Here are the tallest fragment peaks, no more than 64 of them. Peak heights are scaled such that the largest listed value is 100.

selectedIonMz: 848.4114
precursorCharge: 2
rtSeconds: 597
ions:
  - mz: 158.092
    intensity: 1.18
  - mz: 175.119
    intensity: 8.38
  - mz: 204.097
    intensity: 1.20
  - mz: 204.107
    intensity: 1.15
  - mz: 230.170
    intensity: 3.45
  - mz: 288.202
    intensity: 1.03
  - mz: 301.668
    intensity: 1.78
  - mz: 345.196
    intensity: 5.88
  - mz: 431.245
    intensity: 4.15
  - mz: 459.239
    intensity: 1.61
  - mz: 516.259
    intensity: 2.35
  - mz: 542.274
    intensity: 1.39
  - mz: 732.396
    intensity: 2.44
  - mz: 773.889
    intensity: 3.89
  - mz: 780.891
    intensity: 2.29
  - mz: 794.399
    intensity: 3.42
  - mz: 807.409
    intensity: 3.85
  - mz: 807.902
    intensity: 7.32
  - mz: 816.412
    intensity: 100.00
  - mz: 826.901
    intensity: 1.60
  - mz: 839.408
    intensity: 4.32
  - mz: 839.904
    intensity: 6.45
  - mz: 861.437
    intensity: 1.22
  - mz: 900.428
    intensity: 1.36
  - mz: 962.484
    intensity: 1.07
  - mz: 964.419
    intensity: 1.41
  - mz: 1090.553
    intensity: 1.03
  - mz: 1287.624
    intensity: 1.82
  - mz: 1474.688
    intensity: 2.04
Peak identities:
m/z 158.092: y1-NH3
m/z 175.119: y1
m/z 230.170: intact tag
m/z 288.202: y2
m/z 345.196: b1
m/z 431.245: a2
m/z 459.239: b2
m/z 542.274: b3-CH4SO
m/z 732.396: y6
m/z 816.412: precursor-CH4SO²⁺
m/z 839.408: precursor-H2O²⁺
m/z 839.904: precursor-NH3²⁺
m/z 861.437: y7
m/z 900.428: b6-CH4SO
m/z 962.484: y8
m/z 964.419: b6
m/z 1090.553: y9
m/z 1287.624: y11-CH4SO
Possible peptides:
* [TMT6plex]-DNM[Oxidation]QTENTTQIR (99%)
Modified residues: a TMT 6/10/11-plex tag on the N-terminus and oxidation on M3
Calculated mass: 1694.8097 Da
Intensity explained: 83%
Bonds covered: 8 of 11
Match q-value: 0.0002

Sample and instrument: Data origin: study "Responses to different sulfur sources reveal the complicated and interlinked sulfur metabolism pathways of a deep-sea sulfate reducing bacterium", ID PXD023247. The sample derives from Oceanidesulfovibrio marinus. Experimental condition: run type: fraction series; strain: CS1; material: cells. The protease used was trypsin. How were the spectra acquired? On Q Exactive Plus, using HCD.